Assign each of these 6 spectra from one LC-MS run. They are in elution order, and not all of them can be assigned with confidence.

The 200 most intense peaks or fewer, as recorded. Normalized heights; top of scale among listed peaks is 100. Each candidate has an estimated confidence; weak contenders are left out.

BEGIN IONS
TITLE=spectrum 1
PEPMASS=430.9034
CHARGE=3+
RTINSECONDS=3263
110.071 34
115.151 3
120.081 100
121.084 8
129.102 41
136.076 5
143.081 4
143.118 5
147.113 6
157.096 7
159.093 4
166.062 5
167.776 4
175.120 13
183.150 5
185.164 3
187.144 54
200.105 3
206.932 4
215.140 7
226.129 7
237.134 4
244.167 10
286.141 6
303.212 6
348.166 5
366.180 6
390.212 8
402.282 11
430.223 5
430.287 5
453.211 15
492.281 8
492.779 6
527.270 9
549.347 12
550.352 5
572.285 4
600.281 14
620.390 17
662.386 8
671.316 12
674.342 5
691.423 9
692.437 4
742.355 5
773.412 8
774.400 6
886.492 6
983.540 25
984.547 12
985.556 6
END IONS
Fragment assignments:
- y1, 175.120
- y2, 303.212
- y3, 402.282
- y4, 549.347
- y5, 620.390
- y6, 691.423
- b5, 453.211
- b6, 600.281
- b7, 671.316
- b8, 742.355
- a6, 572.285
- Imm-F, 120.081
- Imm-F M+1, 121.084
- y4 M+1, 550.352
Candidate sequences:
  QPSS[-18.0106]AFAAFVKR, probability 50%
  QPS[-18.0106]SAFAAFVKR, probability 35%
  another sequence or form, probability 15%

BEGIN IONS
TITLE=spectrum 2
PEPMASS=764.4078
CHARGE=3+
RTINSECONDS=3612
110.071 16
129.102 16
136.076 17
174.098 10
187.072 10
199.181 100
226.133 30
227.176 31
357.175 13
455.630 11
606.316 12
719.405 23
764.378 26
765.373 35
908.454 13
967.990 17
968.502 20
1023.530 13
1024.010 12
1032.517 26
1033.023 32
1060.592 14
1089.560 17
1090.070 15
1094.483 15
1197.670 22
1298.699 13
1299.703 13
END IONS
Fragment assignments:
- y5, 606.316
- y6, 719.405
- y9, 1060.592
- y10, 1197.670
- y11, 1298.699
- y17(2+), 967.990
- y18(2+), 1032.517
- b2, 227.176
- y1-H2O, 129.102
- y18-H2O(2+), 1023.530
- y18-NH3(2+), 1024.010
- a2, 199.181
- Imm-H, 110.071
- Imm-Y, 136.076
- y18(2+) M+1, 1033.023
- y11 M+1, 1299.703
Candidate sequences:
  ILEDGSIYTTHDLILSSERK with an M+1 precursor, probability 90%
Elemental formula: C100H164N26O35 | Matched intensity: 64%

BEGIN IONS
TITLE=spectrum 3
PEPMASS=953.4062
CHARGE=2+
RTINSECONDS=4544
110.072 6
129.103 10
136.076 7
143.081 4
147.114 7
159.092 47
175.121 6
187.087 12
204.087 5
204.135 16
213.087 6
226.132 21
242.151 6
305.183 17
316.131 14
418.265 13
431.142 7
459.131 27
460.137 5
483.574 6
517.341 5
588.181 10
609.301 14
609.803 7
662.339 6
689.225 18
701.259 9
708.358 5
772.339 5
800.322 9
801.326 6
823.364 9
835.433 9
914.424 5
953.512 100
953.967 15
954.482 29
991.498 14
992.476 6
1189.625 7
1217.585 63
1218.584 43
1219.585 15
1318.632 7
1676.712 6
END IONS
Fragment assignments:
- y1, 147.114
- y2, 204.135
- y3, 305.183
- y4, 418.265
- y5, 517.341
- y9, 991.498
- y11, 1217.585
- y11(2+), 609.301
- y12, 1318.632
- b3, 459.131
- b4, 588.181
- b5, 689.225
- y1-H2O, 129.103
- a3, 431.142
- internal EW, 316.131
- internal PEGC[+57.0215]EQ, 701.259
- Imm-W, 159.092
- b3 M+1, 460.137
- y11(2+) M+1, 609.803
- y11 M+1, 1218.584
- y11 M+2, 1219.585
Candidate sequences:
  C[+39.9949]EWETPEGC[+57.0215]EQVLTGK, probability 70%
  another sequence or form, probability 30%

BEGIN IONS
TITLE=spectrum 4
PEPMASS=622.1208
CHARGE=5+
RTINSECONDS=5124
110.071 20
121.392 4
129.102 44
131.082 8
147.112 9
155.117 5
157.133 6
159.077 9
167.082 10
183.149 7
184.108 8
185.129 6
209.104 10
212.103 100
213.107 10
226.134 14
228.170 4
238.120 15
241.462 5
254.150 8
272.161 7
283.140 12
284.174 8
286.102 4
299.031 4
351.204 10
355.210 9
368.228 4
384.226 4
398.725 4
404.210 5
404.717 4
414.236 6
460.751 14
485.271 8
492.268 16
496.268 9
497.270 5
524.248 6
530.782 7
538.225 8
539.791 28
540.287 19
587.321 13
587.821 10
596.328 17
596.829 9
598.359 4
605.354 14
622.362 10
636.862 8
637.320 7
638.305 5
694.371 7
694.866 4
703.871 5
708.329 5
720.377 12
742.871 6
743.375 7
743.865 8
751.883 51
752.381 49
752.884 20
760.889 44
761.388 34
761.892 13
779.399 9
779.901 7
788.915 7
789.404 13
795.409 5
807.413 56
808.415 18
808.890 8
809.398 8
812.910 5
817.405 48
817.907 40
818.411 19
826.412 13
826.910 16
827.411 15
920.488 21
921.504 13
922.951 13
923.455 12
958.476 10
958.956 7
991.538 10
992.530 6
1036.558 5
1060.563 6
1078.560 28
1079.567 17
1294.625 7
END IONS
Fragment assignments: no assignments
Candidate sequences: no confident match

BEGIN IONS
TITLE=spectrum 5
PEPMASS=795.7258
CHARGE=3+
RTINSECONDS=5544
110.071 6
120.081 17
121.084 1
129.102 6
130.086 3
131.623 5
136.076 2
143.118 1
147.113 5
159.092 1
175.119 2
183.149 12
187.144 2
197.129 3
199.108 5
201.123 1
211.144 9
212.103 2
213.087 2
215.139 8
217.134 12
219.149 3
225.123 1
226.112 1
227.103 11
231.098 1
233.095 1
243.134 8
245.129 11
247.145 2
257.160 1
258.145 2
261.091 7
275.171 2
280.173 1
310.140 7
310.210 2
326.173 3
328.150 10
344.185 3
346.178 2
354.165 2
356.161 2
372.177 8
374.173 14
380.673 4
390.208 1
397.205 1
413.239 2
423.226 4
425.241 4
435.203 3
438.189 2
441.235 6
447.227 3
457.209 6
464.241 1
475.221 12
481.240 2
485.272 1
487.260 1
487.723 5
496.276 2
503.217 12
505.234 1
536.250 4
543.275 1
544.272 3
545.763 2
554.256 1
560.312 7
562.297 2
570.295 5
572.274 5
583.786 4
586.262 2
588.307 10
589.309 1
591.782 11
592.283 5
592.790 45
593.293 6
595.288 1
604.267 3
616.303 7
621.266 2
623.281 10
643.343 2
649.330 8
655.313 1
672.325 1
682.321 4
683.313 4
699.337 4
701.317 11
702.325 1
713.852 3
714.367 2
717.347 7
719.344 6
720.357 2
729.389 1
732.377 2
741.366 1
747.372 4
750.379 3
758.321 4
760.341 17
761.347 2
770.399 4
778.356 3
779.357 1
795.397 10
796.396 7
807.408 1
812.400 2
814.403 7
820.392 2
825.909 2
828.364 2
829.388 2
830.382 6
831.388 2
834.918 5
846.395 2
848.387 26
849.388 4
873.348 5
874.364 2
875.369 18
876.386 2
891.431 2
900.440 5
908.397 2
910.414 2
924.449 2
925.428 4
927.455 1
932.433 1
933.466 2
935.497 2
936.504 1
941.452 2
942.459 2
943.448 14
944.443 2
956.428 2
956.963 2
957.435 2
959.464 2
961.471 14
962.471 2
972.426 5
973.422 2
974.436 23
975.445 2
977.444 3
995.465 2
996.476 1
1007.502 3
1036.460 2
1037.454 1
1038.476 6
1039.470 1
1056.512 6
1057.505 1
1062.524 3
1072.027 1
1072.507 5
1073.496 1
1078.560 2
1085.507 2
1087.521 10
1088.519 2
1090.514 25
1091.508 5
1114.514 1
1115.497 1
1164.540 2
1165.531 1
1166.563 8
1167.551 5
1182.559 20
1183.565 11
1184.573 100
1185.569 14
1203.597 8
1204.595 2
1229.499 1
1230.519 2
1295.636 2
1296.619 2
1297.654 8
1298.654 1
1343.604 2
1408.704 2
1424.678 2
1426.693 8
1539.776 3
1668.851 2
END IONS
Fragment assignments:
- y1, 147.113
- y2, 275.171
- y3, 435.203
- y4, 536.250
- y5, 623.281
- y6, 760.341
- y6(2+), 380.673
- y7, 875.369
- y7(2+), 438.189
- y8, 974.436
- y8(2+), 487.723
- y9, 1087.521
- y9(2+), 544.272
- y10, 1184.573
- y10(2+), 592.790
- y11, 1297.654
- y11(2+), 649.330
- y12, 1426.693
- y12(2+), 713.852
- y13, 1539.776
- y13(2+), 770.399
- y14(2+), 825.909
- b2, 245.129
- b3, 374.173
- b4, 475.221
- b5, 588.307
- b8, 959.464
- y1-H2O, 129.102
- y1-NH3, 130.086
- y2-H2O, 257.160
- y2-NH3, 258.145
- y8-H2O, 956.428
- y10-H2O, 1166.563
- y10-NH3, 1167.551
- y10-H2O(2+), 583.786
- y12-H2O, 1408.704
- b3-H2O, 356.161
- b4-H2O, 457.209
- b5-H2O, 570.295
- b7-H2O, 828.364
- b8-H2O, 941.452
- a2, 217.134
- a3, 346.178
- a4, 447.227
- a5, 560.312
- internal IP-CO, 183.149
- internal TL-CO, 187.144
- internal E[-18.0106]I-CO, 197.129
- internal PE-CO, 199.108
- internal IP, 211.144
- internal ET-H2O, 213.087
- internal TL, 215.139
- internal E[-18.0106]I, 225.123
- internal PE, 227.103
- internal ET, 231.098
- internal IE, 243.134
- internal PET-H2O, 310.140
- internal ETL-H2O, 326.173
- internal PET, 328.150
- internal ETL, 344.185
- internal E[-18.0106]IE, 354.165
- internal PIVD, 425.241
- internal PETL, 441.235
- internal PIVDH, 562.297
- Imm-H, 110.071
- Imm-F, 120.081
- Imm-F M+1, 121.084
- b5 M+1, 589.309
- y10(2+) M+1, 593.293
- y6 M+1, 761.347
- b8-H2O M+1, 942.459
- y8-H2O M+1, 957.435
- y8 M+1, 975.445
- y9 M+1, 1088.519
- y10 M+1, 1185.569
- y11 M+1, 1298.654
Candidate sequences:
  FPETLM[+15.9949]E[-18.0106]IEIPIVDHSTC[+57.0215]QK, probability 65%
  FPET[-18.0106]LM[+15.9949]EIEIPIVDHSTC[+57.0215]QK, probability 20%
  another sequence or form, probability 15%

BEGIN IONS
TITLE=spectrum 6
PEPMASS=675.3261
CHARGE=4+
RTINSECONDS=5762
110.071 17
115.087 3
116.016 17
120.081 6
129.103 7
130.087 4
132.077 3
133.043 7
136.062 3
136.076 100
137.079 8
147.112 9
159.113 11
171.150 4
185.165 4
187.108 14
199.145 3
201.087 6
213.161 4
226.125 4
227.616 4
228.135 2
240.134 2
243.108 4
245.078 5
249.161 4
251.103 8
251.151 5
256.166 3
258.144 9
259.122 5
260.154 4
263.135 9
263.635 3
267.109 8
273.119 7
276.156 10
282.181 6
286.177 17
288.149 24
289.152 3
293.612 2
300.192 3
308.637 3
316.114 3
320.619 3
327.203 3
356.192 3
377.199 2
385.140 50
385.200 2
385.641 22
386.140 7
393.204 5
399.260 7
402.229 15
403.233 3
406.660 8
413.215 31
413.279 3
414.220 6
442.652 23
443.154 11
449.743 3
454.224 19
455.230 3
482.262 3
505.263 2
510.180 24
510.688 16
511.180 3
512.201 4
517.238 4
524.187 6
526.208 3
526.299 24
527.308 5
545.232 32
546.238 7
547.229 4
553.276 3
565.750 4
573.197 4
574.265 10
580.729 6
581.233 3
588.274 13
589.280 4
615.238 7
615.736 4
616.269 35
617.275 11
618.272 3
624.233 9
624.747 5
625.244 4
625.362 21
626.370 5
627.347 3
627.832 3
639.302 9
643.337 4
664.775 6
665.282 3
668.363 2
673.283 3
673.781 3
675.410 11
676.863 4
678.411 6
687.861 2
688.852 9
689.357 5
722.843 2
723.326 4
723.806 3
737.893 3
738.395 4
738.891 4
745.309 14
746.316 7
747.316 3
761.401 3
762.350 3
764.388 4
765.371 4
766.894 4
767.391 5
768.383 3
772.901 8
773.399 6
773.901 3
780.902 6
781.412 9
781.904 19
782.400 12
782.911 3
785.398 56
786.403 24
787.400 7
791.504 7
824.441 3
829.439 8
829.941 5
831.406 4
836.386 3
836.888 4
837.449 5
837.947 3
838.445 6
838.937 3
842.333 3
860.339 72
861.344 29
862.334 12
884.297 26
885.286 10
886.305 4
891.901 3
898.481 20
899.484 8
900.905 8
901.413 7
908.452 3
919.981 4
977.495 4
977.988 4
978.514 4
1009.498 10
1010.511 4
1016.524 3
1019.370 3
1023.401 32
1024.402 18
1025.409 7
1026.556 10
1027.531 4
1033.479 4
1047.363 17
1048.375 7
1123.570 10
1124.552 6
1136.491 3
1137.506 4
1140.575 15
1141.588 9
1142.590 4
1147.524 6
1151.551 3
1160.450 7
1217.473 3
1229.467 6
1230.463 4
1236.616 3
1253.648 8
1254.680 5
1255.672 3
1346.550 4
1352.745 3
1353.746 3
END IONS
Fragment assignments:
- y1, 147.112
- y2, 276.156
- y3, 413.215
- y4, 526.299
- y5, 625.362
- y6, 785.398
- y6(2+), 393.204
- y7, 898.481
- y7(2+), 449.743
- y8, 1026.556
- y9, 1140.575
- y10, 1253.648
- y10(2+), 627.347
- y11, 1352.745
- y16(2+), 977.495
- b2, 288.149
- b3, 385.200
- b4, 545.232
- b4(2+), 273.119
- b5, 616.269
- b5(2+), 308.637
- b6, 745.309
- b7, 884.297
- b7(2+), 442.652
- b8, 1047.363
- b8(2+), 524.187
- b9, 1160.450
- b9(2+), 580.729
- b10(2+), 624.233
- b11, 1346.550
- b14(2+), 836.888
- b15(2+), 900.905
- y1-H2O, 129.103
- y1-NH3, 130.087
- y2-H2O, 258.144
- y6-H2O, 767.391
- y6-NH3, 768.383
- y8-NH3, 1009.498
- y8-NH3(2+), 505.263
- y9-NH3, 1123.570
- y11-NH3(2+), 668.363
- y13-NH3(2+), 761.401
- y17-NH3(2+), 1033.479
- b10-H2O, 1229.467
- b10-H2O(2+), 615.238
- b11-H2O(2+), 664.775
- b15-H2O(2+), 891.901
- a2, 260.154
- a4, 517.238
- a5, 588.274
- a8, 1019.370
- internal SV-CO, 159.113
- internal VV-CO, 171.150
- internal VL-CO, 185.165
- internal SV, 187.108
- internal VV, 199.145
- internal AE, 201.087
- internal VL, 213.161
- internal LN, 228.135
- internal NQ, 243.108
- internal LH, 251.151
- internal HE, 267.109
- internal LSV-H2O, 282.181
- internal SVV, 286.177
- internal LSV, 300.192
- internal VLN, 327.203
- internal LNQ, 356.192
- internal LSVV, 399.260
- Imm-H, 110.071
- Imm-C(cam), 133.043
- Imm-Y, 136.076
- Imm-Y M+1, 137.079
- b2 M+1, 289.152
- y3 M+1, 414.220
- b7(2+) M+1, 443.154
- y4 M+1, 527.308
- b4 M+1, 546.238
- b9(2+) M+1, 581.233
- a5 M+1, 589.280
- b10-H2O(2+) M+1, 615.736
- b5 M+1, 617.275
- y5 M+1, 626.370
- b11-H2O(2+) M+1, 665.282
- b6 M+1, 746.316
- b6 M+2, 747.316
- y6 M+1, 786.403
- y6 M+2, 787.400
- y7 M+1, 899.484
- b15(2+) M+1, 901.413
- y16(2+) M+1, 977.988
- b8 M+1, 1048.375
- y9 M+1, 1141.588
- y9 M+2, 1142.590
- b10-H2O M+1, 1230.463
- y11 M+1, 1353.746
Candidate sequences:
  RMPC[+57.0215]AEDYLSVVLNQLC[+57.0215]VLHEK with an aluminium ion in place of three protons (+23.958 Da) (unlocalised), probability 90%

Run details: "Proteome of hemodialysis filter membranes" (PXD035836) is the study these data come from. This sample is of Homo sapiens origin. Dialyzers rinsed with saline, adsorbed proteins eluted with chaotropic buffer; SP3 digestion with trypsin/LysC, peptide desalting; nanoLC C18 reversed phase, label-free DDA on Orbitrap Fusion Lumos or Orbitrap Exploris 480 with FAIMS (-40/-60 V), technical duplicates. The sample: material: hemodialysis membrane eluate; clinical group: end stage renal disease; treatment: hemodialysis; extract: chaotropic buffer elution; time: day 5; method: Orbitrap Exploris 480 with FAIMS. Protease for the digest: trypsin. Fragmentation = HCD.